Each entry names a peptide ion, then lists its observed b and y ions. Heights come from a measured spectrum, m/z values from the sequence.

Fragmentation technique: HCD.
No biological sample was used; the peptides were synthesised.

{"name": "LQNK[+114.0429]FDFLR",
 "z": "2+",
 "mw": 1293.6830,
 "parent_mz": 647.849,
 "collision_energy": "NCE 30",
 "mz_values": [175.119, 242.150, 288.203, 356.193, 435.271, 470.256, 504.251, 527.277, 550.298, 598.331, 697.367, 745.399, 860.426, 939.505, 1053.548, 1181.606],
 "intensity_values": [21, 34, 9, 6, 20, 7, 2, 17, 22, 7, 50, 2, 3, 25, 100, 4],
 "ann": ["y1", "b2", "y2", "b3", "y3", "y6²⁺", "b7²⁺", "y7²⁺", "y4", "b4", "y5", "b5", "b6", "y6", "y7", "y8"]}

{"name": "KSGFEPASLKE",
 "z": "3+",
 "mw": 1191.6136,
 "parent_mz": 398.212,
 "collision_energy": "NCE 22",
 "mz_values": [148.060, 216.134, 238.639, 273.156, 275.137, 276.155, 322.684, 323.663, 359.182, 389.239, 420.224, 476.271, 547.309, 549.267, 644.361, 717.357],
 "intensity_values": [5, 2, 5, 2, 7, 15, 100, 12, 2, 7, 42, 46, 20, 70, 28, 2],
 "ann": ["y1", "b2", "y4²⁺", "b3", "b5²⁺", "y2", "y6²⁺", "b6²⁺", "b7²⁺", "y3", "b4", "y4", "y5", "b5", "y6", "b7"]}

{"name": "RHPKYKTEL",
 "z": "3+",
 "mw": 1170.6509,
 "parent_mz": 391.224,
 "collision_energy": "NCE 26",
 "mz_values": [132.102, 147.587, 260.161, 294.167, 341.693, 362.192, 391.220, 405.740, 439.753, 456.264, 490.287, 520.785, 653.350, 682.378, 781.445, 878.498],
 "intensity_values": [10, 6, 7, 41, 2, 2, 100, 6, 35, 4, 3, 12, 13, 2, 5, 2],
 "ann": ["y1", "b2²⁺", "b4²⁺", "b2", "b5²⁺", "y3", "b3", "b6²⁺", "y7²⁺", "b7²⁺", "y4", "b8²⁺", "y5", "b5", "y6", "y7"]}

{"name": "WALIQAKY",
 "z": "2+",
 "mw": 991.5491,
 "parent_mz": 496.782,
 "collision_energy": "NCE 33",
 "mz_values": [182.081, 258.124, 310.176, 371.208, 381.213, 484.292, 509.272, 622.356, 735.440, 806.477],
 "intensity_values": [67, 100, 77, 33, 48, 5, 46, 57, 75, 83],
 "ann": ["y1", "b2", "y2", "b3", "y3", "b4", "y4", "y5", "y6", "y7"]}

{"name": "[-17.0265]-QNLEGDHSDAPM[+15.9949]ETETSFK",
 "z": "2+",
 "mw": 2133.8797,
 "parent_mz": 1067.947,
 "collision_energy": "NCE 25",
 "mz_values": [147.113, 294.181, 339.166, 381.213, 468.209, 482.261, 611.304, 640.257, 712.351, 748.322, 762.799, 777.316, 805.836, 827.320, 834.346, 841.394, 864.348, 877.844, 898.868, 955.410, 979.375, 988.429, 1050.412, 1085.482, 1147.465, 1156.519, 1271.546, 1358.578, 1423.543, 1495.637, 1524.591, 1653.633, 1754.681, 1841.713],
 "intensity_values": [10, 18, 7, 21, 4, 26, 12, 2, 18, 45, 4, 33, 6, 3, 40, 7, 16, 2, 12, 8, 56, 2, 100, 60, 2, 37, 13, 21, 9, 3, 4, 8, 3, 2],
 "ann": ["y1", "y2", "b3", "y3", "b4", "y4", "y5", "b6", "y6", "y13²⁺", "b14²⁺", "b7", "y14²⁺", "b15²⁺", "y15²⁺", "y7", "b8", "b16²⁺", "y16²⁺", "y17²⁺", "b9", "y8", "b10", "y9", "b11", "y10", "y11", "y12", "b13", "y13", "b14", "b15", "b16", "b17"]}

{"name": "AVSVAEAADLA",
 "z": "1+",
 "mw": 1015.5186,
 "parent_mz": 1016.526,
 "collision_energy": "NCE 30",
 "mz_values": [171.113, 258.145, 357.213, 428.250, 557.293, 628.330, 814.394],
 "intensity_values": [38, 76, 53, 42, 58, 65, 100],
 "ann": ["b2", "b3", "b4", "b5", "b6", "b7", "b9"]}

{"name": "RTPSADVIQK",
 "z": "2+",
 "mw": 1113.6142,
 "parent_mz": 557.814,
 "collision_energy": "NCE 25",
 "mz_values": [147.113, 258.156, 275.171, 314.656, 364.190, 388.255, 420.732, 429.240, 484.762, 487.324, 513.278, 602.351, 628.305, 727.373, 840.457, 857.473, 958.520, 968.516],
 "intensity_values": [45, 3, 54, 1, 19, 17, 25, 1, 6, 68, 2, 1, 93, 67, 100, 9, 7, 62],
 "ann": ["y1", "b2", "y2", "b6²⁺", "b7²⁺", "y3", "b8²⁺", "y8²⁺", "b9²⁺", "y4", "b5", "y5", "b6", "b7", "b8", "y8", "y9", "b9"]}

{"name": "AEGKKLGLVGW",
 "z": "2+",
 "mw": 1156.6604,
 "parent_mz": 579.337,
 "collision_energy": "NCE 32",
 "mz_values": [201.087, 205.097, 258.108, 262.119, 361.187, 386.203, 448.782, 450.787, 474.271, 477.293, 479.298, 514.298, 531.293, 543.819, 627.382, 644.377, 684.404, 772.472, 797.488, 896.556, 900.567, 953.578, 957.588],
 "intensity_values": [35, 50, 3, 100, 11, 4, 8, 2, 1, 7, 45, 6, 2, 12, 12, 3, 8, 18, 26, 40, 3, 15, 27],
 "ann": ["b2", "y1", "b3", "y2", "y3", "b4", "b9²⁺", "y8²⁺", "y4", "b10²⁺", "y9²⁺", "b5", "y5", "y10²⁺", "b6", "y6", "b7", "y7", "b8", "b9", "y8", "b10", "y9"]}